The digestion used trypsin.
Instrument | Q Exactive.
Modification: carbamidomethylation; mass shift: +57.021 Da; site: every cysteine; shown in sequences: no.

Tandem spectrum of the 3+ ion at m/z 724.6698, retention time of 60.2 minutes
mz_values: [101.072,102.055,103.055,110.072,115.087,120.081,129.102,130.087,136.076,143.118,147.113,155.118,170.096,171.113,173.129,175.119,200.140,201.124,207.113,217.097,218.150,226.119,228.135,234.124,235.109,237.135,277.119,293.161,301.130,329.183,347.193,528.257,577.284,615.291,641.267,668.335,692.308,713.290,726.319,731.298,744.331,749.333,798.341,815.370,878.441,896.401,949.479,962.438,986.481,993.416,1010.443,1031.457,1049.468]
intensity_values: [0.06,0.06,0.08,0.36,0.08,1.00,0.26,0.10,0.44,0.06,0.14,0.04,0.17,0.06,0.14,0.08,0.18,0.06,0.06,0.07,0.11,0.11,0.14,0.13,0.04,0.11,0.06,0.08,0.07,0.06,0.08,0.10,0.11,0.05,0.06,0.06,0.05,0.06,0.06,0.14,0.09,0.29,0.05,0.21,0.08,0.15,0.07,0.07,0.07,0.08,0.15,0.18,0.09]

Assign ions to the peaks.
y1: 147.113
y2: 218.150
y3: 347.193
y5: 577.284
y6: 692.308
y7: 749.333
y8: 896.401
y9: 1010.443
b2: 228.135
b4: 528.257
b5: 615.291
b6: 744.331
b7: 815.370
b8: 962.438
b9: 1049.468
y1-18: 129.102
y1-17: 130.087
y2-17: 201.124
y3-18: 329.183
y9-17: 993.416
b6-18: 726.319
b7-17: 798.341
b9-18: 1031.457
a2: 200.140
internal-FS-28: 207.113
internal-FS-18: 217.097
internal-FS: 235.109
internal-YH: 301.130
imm. E: 102.055
imm. H: 110.072
imm. F: 120.081
imm. Y: 136.076

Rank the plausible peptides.
NLYHSEAFSINFGDTEEAK
Confidence: firm, 99%